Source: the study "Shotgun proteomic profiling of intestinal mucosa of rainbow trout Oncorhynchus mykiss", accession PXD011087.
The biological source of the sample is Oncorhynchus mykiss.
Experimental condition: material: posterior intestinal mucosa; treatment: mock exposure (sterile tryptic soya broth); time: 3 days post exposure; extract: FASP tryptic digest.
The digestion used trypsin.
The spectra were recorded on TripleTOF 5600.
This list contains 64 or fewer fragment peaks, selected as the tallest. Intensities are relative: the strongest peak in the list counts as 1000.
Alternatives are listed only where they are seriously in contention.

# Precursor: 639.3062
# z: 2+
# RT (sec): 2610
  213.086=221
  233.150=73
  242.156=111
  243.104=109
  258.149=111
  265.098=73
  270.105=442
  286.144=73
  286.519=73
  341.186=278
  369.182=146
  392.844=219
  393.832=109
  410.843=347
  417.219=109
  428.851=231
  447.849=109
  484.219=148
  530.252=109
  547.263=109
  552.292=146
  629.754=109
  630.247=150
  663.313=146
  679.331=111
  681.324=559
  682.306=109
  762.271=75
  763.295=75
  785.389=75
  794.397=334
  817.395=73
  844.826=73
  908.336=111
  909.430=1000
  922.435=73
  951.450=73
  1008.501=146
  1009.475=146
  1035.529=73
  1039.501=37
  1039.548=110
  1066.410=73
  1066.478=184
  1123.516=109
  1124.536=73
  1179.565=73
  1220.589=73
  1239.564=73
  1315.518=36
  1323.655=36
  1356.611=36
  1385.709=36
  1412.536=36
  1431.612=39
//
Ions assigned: 681.324 (y7+), 794.397 (y8+), 909.430 (y9+), 1008.501 (y10+), 1123.516 (y11+), 1220.589 (y12+), 270.105 (b3+), 369.182 (b4+), 663.313 (y7-H2O+)
Sequence: GPDVDIEGSGGFK
Conf.: 0.99
PTMs: none
Calculated monoisotopic mass: 1276.5935 Da
Matched intensity: 37%
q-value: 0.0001